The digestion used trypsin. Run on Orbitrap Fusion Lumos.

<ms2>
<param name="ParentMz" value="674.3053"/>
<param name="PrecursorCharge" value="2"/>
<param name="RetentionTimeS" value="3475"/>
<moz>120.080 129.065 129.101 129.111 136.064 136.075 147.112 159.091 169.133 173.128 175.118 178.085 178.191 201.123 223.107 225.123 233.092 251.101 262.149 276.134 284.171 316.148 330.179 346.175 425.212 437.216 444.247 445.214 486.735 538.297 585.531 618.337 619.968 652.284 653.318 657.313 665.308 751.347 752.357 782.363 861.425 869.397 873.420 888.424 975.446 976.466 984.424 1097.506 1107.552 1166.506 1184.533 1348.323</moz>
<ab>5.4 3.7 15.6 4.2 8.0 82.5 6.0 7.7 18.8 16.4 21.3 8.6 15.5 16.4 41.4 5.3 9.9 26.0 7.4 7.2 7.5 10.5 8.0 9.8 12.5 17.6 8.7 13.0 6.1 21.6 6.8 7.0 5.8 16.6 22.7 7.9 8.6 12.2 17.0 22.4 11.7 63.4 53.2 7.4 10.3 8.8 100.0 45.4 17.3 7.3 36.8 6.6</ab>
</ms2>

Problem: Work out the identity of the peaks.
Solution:
175.118	y1 +R
262.149	y2 +S
425.212	y3 +Y
538.297	y4 +L
653.318	y5 +D
782.363	y6 +E
869.397	y7 +S
984.424	y8 +D
1097.506	y9 +L
1184.533	y10 +S
251.101	b2 +YS
233.092	b2-18
346.175	b3-18
223.107	a2
173.128	internal SL-28
201.123	internal SL
316.148	internal SLD
129.111	immonium R
136.075	immonium Y

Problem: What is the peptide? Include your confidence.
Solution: YSLDSEDLYSR [99%]

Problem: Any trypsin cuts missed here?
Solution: No site was missed.

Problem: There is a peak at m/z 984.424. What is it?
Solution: m/z: 984.424 | Ion: y8 | Description: the last 8 residues (DSEDLYSR), charge 1+